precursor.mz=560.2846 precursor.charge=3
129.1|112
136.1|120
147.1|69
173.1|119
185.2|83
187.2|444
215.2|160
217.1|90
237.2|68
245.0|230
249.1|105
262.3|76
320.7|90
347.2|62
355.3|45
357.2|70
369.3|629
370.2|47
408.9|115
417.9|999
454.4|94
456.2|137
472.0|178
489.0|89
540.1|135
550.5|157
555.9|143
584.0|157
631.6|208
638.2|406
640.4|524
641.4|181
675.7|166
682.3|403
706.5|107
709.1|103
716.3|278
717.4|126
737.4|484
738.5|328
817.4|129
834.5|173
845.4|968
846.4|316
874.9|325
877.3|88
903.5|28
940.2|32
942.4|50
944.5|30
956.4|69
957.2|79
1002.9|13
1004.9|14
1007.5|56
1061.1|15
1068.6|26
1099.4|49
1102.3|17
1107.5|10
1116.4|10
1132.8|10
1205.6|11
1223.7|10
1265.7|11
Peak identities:
mz,ion
456.2,y(4)
640.4,y(6)
320.7,y(6)++
737.4,y(7)
369.3,y(7)++
834.5,y(8)
417.9,y(8)++
540.1,y(10)++
357.2,b(3)
716.3,b(6)
845.4,b(7)
942.4,b(8)
472.0,b(8)++
408.9,y(8)-H2O++
129.1,a(1)
817.4,a(7) or y(8)-NH3
641.4,y(6) iso1
846.4,b(7) iso1
Call: RSLDEDEPPPSPLAR 0.99
Monoisotopic mass: 1677.8322 Da
Precursor mass error: -0.1 ppm
Bond coverage: 7 of 14
Protein match: Sterile alpha motif domain-containing protein 14 (Samd14, Q8K070)
Organism: Mus musculus
Measured neutral mass: 1677.832 Da
Residues the ladder does not order: R1-L3, D4-E5, P10-S11, P12-R15

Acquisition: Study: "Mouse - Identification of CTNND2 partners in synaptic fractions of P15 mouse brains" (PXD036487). Derived from Mus musculus. Digest: trypsin. Tandem mass spectra were obtained on Orbitrap Fusion by means of HCD fragmentation. Low-resolution MS/MS; allow 0.5 m/z on fragment masses.